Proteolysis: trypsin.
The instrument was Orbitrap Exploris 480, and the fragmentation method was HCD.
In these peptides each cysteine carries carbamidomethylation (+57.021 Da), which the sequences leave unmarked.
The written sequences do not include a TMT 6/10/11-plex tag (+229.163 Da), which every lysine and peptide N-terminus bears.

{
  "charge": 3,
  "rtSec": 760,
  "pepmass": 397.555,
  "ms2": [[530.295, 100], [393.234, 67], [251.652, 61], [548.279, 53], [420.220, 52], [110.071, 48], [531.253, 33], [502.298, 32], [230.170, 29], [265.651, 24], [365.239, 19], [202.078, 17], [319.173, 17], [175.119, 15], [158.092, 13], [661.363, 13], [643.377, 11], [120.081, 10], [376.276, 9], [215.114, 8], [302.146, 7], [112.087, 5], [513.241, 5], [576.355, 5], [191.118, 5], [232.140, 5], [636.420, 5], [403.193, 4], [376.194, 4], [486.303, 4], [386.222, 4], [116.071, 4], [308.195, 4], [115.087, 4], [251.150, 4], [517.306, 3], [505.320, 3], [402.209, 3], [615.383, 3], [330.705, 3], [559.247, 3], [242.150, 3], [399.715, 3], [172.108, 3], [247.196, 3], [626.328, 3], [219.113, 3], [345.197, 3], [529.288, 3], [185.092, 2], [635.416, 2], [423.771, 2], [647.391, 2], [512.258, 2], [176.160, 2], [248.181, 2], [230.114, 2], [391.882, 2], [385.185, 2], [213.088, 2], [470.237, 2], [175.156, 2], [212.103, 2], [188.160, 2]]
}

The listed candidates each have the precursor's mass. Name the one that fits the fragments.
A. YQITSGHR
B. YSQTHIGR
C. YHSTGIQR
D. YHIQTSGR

D. b and y ion matches: 3 for A, 4 for B, 6 for C and 12 for D.

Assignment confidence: 99%
Fragment matches:
110.071  immonium H
112.087  immonium R-NH3
158.092  y1-NH3
175.119  y1
212.103  int QT-H2O
215.114  y2-NH3
230.114  int QT
230.170  cleaved tag
232.140  y2
242.150  int IQ
251.150  int HI
265.651  b2 2+
302.146  y3-NH3
319.173  y3
365.239  a1
386.222  b4 2+
391.882  p-NH3 3+
393.234  b1
399.715  y7 2+
402.209  y4-H2O
403.193  y4-NH3
420.220  y4
502.298  a2
530.295  b2
531.253  y5-NH3
548.279  y5
615.383  a3
643.377  b3
661.363  y6